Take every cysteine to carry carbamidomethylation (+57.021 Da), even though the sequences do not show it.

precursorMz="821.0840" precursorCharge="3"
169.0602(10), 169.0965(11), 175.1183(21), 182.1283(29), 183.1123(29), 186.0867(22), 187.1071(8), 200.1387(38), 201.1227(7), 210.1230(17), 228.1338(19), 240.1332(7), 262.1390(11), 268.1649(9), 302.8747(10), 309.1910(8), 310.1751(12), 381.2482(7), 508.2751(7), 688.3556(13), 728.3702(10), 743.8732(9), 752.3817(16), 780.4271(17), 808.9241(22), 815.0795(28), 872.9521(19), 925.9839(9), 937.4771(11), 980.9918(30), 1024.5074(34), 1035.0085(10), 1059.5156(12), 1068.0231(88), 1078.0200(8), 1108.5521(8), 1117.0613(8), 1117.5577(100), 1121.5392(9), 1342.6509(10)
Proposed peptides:
* QVVSSSEQLQSCQ(deam)AEIIELRR, 80%
* QVVSSSEQLQ(deam)SCQAEIIELRR, 5%
Observed mass: 2460.230 Da
Fragment matches (top candidate): 175.1183 -> y1 +R; 688.3556 -> y11^2; 752.3817 -> y12^2 +Q; 808.9241 -> y13^2 +L; 872.9521 -> y14^2 +Q; 937.4771 -> y15^2 +E; 980.9918 -> y16^2 +S; 1024.5074 -> y17^2 +S; 1068.0231 -> y18^2 +S; 1117.5577 -> y19^2 +V; 228.1338 -> b2 +QV; 743.8732 -> y12-NH3^2; 1059.5156 -> y18-NH3^2; 1108.5521 -> y19-H2O^2; 210.1230 -> b2-H2O; 309.1910 -> b3-H2O; 310.1751 -> b3-NH3; 200.1387 -> a2; 815.0795 -> p-H2O^3; 169.0965 -> internal VS-H2O; 187.1071 -> internal VS

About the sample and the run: Biological source: Mus musculus. Recorded for this sample: treatment: anti-MCCA antibody pull-down. The digestion used trypsin. The spectra come from Q Exactive, and fragmentation was by HCD.